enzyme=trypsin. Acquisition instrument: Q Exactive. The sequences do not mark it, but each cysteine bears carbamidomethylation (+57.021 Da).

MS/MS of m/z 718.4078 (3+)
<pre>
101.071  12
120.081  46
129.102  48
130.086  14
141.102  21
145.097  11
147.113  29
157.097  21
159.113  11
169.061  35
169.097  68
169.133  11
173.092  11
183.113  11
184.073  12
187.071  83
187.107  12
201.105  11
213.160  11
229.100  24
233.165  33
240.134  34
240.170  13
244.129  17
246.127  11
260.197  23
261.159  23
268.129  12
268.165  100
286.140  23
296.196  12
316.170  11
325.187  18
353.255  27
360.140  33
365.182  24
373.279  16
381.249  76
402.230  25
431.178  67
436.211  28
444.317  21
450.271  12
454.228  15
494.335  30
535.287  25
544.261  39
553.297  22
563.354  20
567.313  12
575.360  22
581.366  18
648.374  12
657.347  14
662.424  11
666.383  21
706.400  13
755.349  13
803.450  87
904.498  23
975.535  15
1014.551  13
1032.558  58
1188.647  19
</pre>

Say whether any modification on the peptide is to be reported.
No reportable modification.

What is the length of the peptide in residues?
Length: 22 residues.

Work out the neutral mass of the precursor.
Result 2152.202 Da; calc: (m/z − 1.00728) × 3.

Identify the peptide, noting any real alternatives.
EGVPAVLISVGVGATPMMAILK
Posterior probability: 99%

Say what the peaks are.
268.165 -> internal VPA, 803.450 -> y7, 187.071 -> b2, 381.249 -> internal PAVL, 169.097 -> internal PA, 431.178 -> internal PMMA, 1032.558 -> y10, 129.102 -> y1-H2O, 544.261 -> internal PMMAI, 169.061 -> b2-H2O, 360.140 -> internal PMM, 494.335 -> internal PAVLI, 147.113 -> y1, 535.287 -> b6-H2O, 402.230 -> y7^2+, 229.100 -> internal PM, 365.182 -> b4-H2O, 260.197 -> y2, 904.498 -> y8, 286.140 -> b3, 575.360 -> y5, 553.297 -> b6, 666.383 -> b7, 444.317 -> y4, 157.097 -> internal GV, 141.102 -> internal PA-CO, 1188.647 -> y12, 325.187 -> internal GVPA, 581.366 -> internal PAVLIS, 244.129 -> internal SVG, 373.279 -> y3, 454.228 -> b5, 975.535 -> y9, 130.086 -> y1-NH3, 657.347 -> internal PMMAIL, 706.400 -> y6, 1014.551 -> y10-H2O, 648.374 -> b7-H2O, 187.107 -> internal SV, 268.129 -> b3-H2O, 316.170 -> internal MAI, 159.113 -> internal SV-CO, 145.097 -> internal AT-CO, 201.105 -> internal PM-CO, 213.160 -> internal VL, 173.092 -> internal AT